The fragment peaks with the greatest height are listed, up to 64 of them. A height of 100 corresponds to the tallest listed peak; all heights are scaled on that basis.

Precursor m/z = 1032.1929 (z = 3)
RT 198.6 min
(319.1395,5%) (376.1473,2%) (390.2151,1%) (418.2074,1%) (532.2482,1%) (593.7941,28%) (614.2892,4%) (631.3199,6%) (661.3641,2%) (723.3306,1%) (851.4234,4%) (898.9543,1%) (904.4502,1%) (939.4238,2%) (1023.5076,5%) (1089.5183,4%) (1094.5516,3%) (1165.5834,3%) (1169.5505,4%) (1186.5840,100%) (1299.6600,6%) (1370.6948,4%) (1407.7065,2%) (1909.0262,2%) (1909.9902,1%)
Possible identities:
#1 FGNVNVAATAKPYDYLAIPGQNEWNLTK, 0.90
Elemental formula: C142H212N36O42; Monoisotopic mass: 3093.5560 Da; Intensity explained: 90%; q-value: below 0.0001; Protein: Phosphoserine aminotransferase (serC, Q88M07)
Peaks accounted for: [(319.1395, "b(3)"), (376.1473, "internal PYD"), (390.2151, "a(4)"), (418.2074, "b(4)"), (532.2482, "b(5)"), (593.7941, "y(10)^2+"), (614.2892, "b(6)-NH3"), (631.3199, "b(6)"), (661.3641, "y(5)"), (723.3306, "internal PYDYLA"), (904.4502, "y(7)"), (1023.5076, "b(20)-NH3^2+"), (1089.5183, "y(9)"), (1169.5505, "y(10)-NH3"), (1186.5840, "y(10)"), (1299.6600, "y(11)"), (1370.6948, "y(12)")]

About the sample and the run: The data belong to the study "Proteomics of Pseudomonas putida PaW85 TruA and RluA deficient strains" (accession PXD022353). The sample under study is from Pseudomonas putida KT2440. Sample conditions: strain: PaW85 (KT2440 isogenic); material: whole cells; genotype: truA deletion; medium: M9 glucose + casamino acids; time: mid-log phase. The proteins were cleaved with trypsin. Analysis was carried out on LTQ Orbitrap XL.